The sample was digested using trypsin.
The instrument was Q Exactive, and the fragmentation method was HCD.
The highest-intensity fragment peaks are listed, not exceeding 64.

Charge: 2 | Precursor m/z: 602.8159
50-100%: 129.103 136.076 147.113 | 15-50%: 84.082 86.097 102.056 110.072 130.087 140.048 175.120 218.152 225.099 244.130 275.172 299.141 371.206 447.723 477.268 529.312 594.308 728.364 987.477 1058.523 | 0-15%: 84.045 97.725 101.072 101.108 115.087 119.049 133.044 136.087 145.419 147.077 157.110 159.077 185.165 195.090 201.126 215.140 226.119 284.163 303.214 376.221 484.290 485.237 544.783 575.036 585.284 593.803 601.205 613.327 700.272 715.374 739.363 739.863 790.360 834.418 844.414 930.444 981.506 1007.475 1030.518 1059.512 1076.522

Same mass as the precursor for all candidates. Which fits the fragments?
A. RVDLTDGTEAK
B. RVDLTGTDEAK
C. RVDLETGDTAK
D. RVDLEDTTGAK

Option D.

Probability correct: 99%
Peak annotations: 129.103 [y1-H2O], 147.113 [y1], 84.082 [imm(K-NH3)], 728.364 [b6], 130.087 [y1-NH3], 1058.523 [b10], 594.308 [precursor-NH3^2], 86.097 [imm(L/I)], 275.172 [y3], 218.152 [y2], 987.477 [b9], 477.268 [y5], 371.206 [b3], 102.056 [imm(E)], 593.803 [precursor-H2O^2], 485.237 [b9-H2O^2], 84.045 [imm(E-H2O)], 484.290 [b4], 930.444 [b8], 1030.518 [y10-H2O], 834.418 [y8], 376.221 [y4], 613.327 [b5], 101.108 [imm(K)], 201.126 [y2-NH3]